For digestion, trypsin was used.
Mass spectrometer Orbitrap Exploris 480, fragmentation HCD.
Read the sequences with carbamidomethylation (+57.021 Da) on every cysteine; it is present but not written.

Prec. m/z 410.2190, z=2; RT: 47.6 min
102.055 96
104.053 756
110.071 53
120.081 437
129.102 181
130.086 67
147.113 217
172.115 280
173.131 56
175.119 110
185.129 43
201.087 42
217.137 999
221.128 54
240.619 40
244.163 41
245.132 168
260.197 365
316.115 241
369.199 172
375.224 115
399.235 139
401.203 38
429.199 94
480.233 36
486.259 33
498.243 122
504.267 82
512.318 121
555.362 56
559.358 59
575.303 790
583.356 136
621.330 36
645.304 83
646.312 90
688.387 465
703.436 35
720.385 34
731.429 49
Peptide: MLAEDLK (prob. 0.99)
Formula: C35H62N8O12S; Monoisotopic mass: 818.4208 Da; Precursor mass error: +3.2 ppm; Intensity explained: 68%; Bond coverage: 6 of 6; Precursor neutral mass: 818.423 Da; Residues the ladder does not order: none
Ions assigned: 102.055 (imm. E); 104.053 (imm. M); 129.102 (y1-H2O+); 130.086 (y1-NH3+); 147.113 (y1+); 185.129 (int LA); 201.087 (int AE); 217.137 (a2+); 245.132 (b2+); 260.197 (y2+); 316.115 (int AED); 375.224 (y3+); 429.199 (int LAED); 486.259 (y4-H2O+); 504.267 (y4+); 575.303 (y5+); 688.387 (y6+)
Probable second peptide in the scan: RLELAFEGHR (3+), giving 175.119 (y1+); 369.199 (y3+); 399.235 (b3+); 498.243 (y4+); 512.318 (b4+); 583.356 (b5+)